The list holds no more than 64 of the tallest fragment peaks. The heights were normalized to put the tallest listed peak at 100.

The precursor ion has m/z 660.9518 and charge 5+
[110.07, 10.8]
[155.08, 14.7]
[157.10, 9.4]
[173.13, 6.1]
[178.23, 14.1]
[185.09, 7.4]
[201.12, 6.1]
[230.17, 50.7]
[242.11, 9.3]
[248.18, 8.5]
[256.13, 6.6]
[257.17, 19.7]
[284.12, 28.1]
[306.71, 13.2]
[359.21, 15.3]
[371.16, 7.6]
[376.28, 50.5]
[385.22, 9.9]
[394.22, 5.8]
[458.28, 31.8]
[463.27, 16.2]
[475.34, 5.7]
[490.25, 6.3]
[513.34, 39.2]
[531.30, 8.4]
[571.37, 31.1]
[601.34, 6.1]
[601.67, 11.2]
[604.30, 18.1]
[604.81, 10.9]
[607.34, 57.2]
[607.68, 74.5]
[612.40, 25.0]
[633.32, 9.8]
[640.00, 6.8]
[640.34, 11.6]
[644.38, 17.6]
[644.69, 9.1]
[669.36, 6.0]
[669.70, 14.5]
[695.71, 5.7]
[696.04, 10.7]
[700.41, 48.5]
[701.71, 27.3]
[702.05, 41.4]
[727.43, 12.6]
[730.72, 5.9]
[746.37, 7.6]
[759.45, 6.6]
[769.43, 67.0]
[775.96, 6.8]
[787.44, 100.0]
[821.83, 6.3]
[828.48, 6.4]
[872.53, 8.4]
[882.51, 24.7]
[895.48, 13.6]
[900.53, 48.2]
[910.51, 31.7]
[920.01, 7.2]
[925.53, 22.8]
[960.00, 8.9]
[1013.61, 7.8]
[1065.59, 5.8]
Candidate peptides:
1) (tmt)-EVLESILSPGEPGDQK(tmt)AS(ph)PTDVHK(tmt) 55%
2) (tmt)-EVLESILS(ph)PGEPGDQK(tmt)ASPTDVHK(tmt) 45%
Same sequence; the site is what is uncertain.
Protein: Phostensin (Ppp1r18, Q8BQ30)
Protein positions: 217-240
Taxon: Mus musculus
Fragment ions (top candidate): 376.28 y(1) +K(tmt), 513.34 y(2) +H, 257.17 y(2)++, 612.40 y(3) +V, 306.71 y(3)++, 727.43 y(4) +D, 828.48 y(5) +T, 925.53 y(6) +P, 463.27 y(6)++, 640.00 y(13)+++, 359.21 b(1) +(tmt)-E, 458.28 b(2) +V, 571.37 b(3) +L, 700.41 b(4) +E, 787.44 b(5) +S, 900.53 b(6) +I, 1013.61 b(7) +L, 1065.59 y(8)-H3PO4, 775.96 y(10)-H3PO4++, 910.51 y(13)-H3PO4++, 769.43 b(5)-H2O, 882.51 b(6)-H2O, 759.45 a(5), 872.53 a(6), 155.08 internal PG, 157.10 internal SP-CO, 173.13 internal SI-CO, 185.09 internal SP, 201.12 internal SI, 242.11 internal SPG, 284.12 internal PGE, 371.16 internal SPGE, 110.07 imm H, 230.17 tag ion, 640.34 y(13)+++ 13C

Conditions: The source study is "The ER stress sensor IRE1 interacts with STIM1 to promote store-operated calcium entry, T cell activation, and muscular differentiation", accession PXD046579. Sample organism: Mus musculus. Phosphoproteomic comparison of IRE1 knockout mouse embryonic fibroblasts with knockout cells re-expressing HA-tagged IRE1, grown in 25 mM glucose medium. Biological replicates of both genotypes were TMT-labelled, pooled and analysed in a single multiplexed run after phosphopeptide enrichment. Experimental condition: strain: mouse embryonic fibroblasts; material: cells; medium: 25 mM glucose medium; extract: Fe-NTA phosphopeptide enrichment; mixed genotypes: IRE1 knockout and IRE1 knockout with IRE1-HA re-expression. The digestion used trypsin. The peptide ions were fragmented by HCD; the mass spectrometer was Orbitrap Fusion Lumos.